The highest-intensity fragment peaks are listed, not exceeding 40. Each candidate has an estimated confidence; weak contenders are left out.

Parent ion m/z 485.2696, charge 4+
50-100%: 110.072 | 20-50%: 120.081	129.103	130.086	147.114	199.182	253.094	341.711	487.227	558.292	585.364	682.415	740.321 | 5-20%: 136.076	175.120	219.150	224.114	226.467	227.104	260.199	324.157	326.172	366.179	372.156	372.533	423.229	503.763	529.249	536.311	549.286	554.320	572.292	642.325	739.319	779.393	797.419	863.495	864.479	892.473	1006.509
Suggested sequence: DHIYLHLNHLPPEVLK (85%); else DHLYLHLNHLPPEVLK (15%)
These differ only by I and L, which have the same mass.
Molecular formula: C91H140N24O23
Share of listed intensity explained: 69%
Cleavages seen: 12 of 15
Measured neutral mass: 1937.049 Da
Annotated peaks under the best match: H immonium (110.072); y1-H2O (129.103); y1-NH3 (130.086); Y immonium (136.076); y1 (147.114); int. PE (227.104); b2 (253.094); y2 (260.199); int. PPE (324.157); int. PEV (326.172); y6^2 (341.711); b3 (366.179); int. PPEV (423.229); b8^2 (503.763); b4 (529.249); int. PPEVL (536.311); b9^2 (572.292); y5 (585.364); b5 (642.325); y6 (682.415); b6 (779.393); a7 (864.479); b7 (892.473); b8 (1006.509)

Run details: Proteolysis: trypsin. How were the ions fragmented? By HCD.